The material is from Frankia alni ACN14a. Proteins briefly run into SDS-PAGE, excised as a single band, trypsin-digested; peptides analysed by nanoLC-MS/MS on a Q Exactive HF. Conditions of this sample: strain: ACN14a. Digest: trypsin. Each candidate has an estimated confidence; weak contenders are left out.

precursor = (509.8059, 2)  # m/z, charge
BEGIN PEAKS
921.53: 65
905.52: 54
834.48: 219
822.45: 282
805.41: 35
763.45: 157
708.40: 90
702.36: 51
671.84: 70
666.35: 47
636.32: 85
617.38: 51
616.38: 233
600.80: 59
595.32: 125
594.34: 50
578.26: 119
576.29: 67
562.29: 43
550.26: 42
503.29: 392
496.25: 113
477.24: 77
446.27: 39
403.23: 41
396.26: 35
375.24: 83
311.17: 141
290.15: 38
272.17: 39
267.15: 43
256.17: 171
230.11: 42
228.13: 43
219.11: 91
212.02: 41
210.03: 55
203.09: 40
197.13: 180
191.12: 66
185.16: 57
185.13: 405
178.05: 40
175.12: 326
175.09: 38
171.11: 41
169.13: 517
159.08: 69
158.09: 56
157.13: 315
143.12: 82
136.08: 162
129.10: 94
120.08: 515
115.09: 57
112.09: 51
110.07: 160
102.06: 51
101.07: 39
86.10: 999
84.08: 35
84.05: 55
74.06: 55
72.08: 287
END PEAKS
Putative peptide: LAAFLGAVTR
Match confidence: 0.99
Other possibilities: none
Calculated mass: 1017.5971 Da | Error: +0.1 ppm | Cleavages seen: 8 of 9 | Protein match: Transcriptional regulator (FRAAL1981, Q0RPA2) | Residues: 330-339 | Order not fixed by the main ion series: V8-T9
What each peak is:
- imm(V), 72.08
- imm(T), 74.06
- imm(L/I), 86.10
- imm(R-NH3), 112.09
- imm(F), 120.08
- internal LG-CO, 143.12
- a2, 157.13
- y1-NH3, 158.09
- internal LG, 171.11
- y1, 175.12
- b2, 185.13
- internal AF-CO, 191.12
- internal AF, 219.11
- internal GAV, 228.13
- b3, 256.17
- internal AAF, 290.15
- y3, 375.24
- b4, 403.23
- y4, 446.27
- y5, 503.29
- y6, 616.38
- y7, 763.45
- y8, 834.48
- y9, 905.52